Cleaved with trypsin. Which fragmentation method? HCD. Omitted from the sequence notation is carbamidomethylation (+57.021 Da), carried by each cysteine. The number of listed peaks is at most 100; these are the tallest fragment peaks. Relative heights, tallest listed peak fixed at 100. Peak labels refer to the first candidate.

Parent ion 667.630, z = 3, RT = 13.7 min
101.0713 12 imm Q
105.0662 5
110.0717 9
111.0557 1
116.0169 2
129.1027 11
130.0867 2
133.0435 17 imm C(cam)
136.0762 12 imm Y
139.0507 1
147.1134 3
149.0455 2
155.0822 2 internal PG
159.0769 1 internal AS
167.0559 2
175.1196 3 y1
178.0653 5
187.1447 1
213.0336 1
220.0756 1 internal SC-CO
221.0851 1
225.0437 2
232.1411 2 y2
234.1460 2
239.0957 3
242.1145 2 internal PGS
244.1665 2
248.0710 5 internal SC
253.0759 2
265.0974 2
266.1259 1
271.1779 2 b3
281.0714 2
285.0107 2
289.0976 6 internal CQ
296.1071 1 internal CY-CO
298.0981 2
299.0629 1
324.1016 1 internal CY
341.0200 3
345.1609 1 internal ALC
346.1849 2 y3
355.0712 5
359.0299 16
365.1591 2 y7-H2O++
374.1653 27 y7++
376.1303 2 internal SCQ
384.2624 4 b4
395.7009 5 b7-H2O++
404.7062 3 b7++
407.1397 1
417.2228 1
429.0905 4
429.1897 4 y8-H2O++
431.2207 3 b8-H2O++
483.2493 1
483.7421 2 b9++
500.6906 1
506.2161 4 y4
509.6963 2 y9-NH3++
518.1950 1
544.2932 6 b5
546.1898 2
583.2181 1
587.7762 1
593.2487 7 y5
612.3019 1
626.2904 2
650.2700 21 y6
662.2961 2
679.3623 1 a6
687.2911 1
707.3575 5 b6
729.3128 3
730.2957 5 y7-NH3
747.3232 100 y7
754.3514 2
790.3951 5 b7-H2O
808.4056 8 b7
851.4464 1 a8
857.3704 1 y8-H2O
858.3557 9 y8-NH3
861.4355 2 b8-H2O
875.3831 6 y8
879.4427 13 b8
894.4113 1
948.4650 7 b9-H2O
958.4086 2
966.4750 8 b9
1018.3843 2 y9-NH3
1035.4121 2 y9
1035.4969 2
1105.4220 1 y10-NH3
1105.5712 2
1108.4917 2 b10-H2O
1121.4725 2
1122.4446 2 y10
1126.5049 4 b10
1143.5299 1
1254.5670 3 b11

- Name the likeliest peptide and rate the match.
  KAALCYTASCQPGSCNGR
Confidence: 99%

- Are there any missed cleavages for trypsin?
  Uncut after K1; total 1.

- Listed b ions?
  b3, b4, b5, b6, b7, b8, b9, b10 and b11.